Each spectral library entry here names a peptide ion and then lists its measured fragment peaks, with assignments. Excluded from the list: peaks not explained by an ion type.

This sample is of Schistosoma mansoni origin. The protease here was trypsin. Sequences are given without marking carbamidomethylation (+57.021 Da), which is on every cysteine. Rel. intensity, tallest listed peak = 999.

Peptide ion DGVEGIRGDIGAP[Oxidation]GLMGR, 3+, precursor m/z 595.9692
145.061	42	a2
173.055	81	b2
175.119	194	y1
232.141	54	y2
272.124	64	b3
284.160	67	internal-P[Oxidation]GL
363.180	87	y3
458.251	40	y4-H2O
476.266	109	y4
533.286	348	y5
646.334	999	y6
774.393	292	y8
798.412	89	y16-H2O^2
887.476	39	y9
899.424	211	b9
1059.521	39	y11
1069.529	202	b11
1112.567	232	a12
1140.567	147	b12
1385.737	220	y14
1514.774	461	y15
Confidence in the match: probable

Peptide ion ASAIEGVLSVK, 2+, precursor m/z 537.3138
84.045	36	E-H2O immonium
84.082	112	K-NH3 immonium
86.097	879	L/I immonium
102.056	26	E immonium
129.103	175	y1-H2O
130.087	75	y1-NH3
141.066	136	b2-H2O
147.113	159	y1
157.098	29	internal-GV
157.134	321	internal-AI-CO
159.077	188	b2
185.129	87	internal-AI
187.072	49	internal-EG
201.124	33	internal-LS
212.103	618	b3-H2O
215.139	45	internal-IE-CO
230.114	167	b3
243.134	60	internal-IE
246.181	83	y2
254.150	28	internal-SAI-H2O
270.182	31	internal-GVL
272.161	24	internal-SAI
286.140	83	internal-EGV
315.203	125	y3-H2O
325.187	38	b4-H2O
333.213	274	y3
343.198	29	b4
357.214	48	y7-H2O^2
371.194	23	internal-AIEG
399.225	41	internal-IEGV
428.288	32	y4-H2O
446.297	225	y4
454.229	71	b5-H2O
545.366	40	y5
602.388	651	y6
713.419	193	y7-H2O
731.431	999	y7
844.515	366	y8
915.550	207	y9
Confidence in the match: secure

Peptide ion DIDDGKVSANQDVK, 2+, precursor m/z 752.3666
129.102	593	y1-H2O
130.086	219	y1-NH3
147.113	246	y1
186.124	198	internal-GK
201.123	999	a2
228.170	28	y2-H2O
229.118	273	b2
246.182	251	y2
301.151	39	internal-DGK
344.146	73	b3
358.137	34	internal-NQD
361.208	63	y3
416.181	45	internal-DDGK
459.175	38	b4
488.202	29	a5
516.201	65	b5
603.314	58	y5
638.312	64	y12^2
674.349	77	y6
725.345	92	b7-H2O
743.359	257	b7
761.379	980	y7
860.446	702	y8
988.538	72	y9
1045.560	58	y10
1258.562	173	b12
1275.611	101	y12
1503.725	255	parent
Confidence in the match: secure

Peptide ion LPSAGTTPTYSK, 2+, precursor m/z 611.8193
86.097	256	L/I immonium
129.102	114	y1-H2O
131.082	29	internal-SA-CO
136.076	194	Y immonium
147.113	72	y1
157.097	160	internal-PS-CO
159.077	31	internal-SA
167.081	71	internal-PS-H2O
183.149	166	a2
185.092	152	internal-PS
199.107	30	internal-TP
211.144	110	b2
216.134	32	y2-H2O
234.145	127	y2
238.119	90	internal-PSA-H2O
256.129	74	internal-PSA
298.176	85	b3
313.150	35	internal-PSAG
397.208	95	y3
449.202	27	internal-PTYS
498.254	21	y4
577.298	76	y5-H2O
595.309	686	y5
696.354	179	y6
797.402	52	y7
854.424	425	y8
907.453	32	y9-H2O
925.464	442	y9
994.485	57	y10-H2O
1012.493	999	y10
1109.547	174	y11
Confidence in the match: secure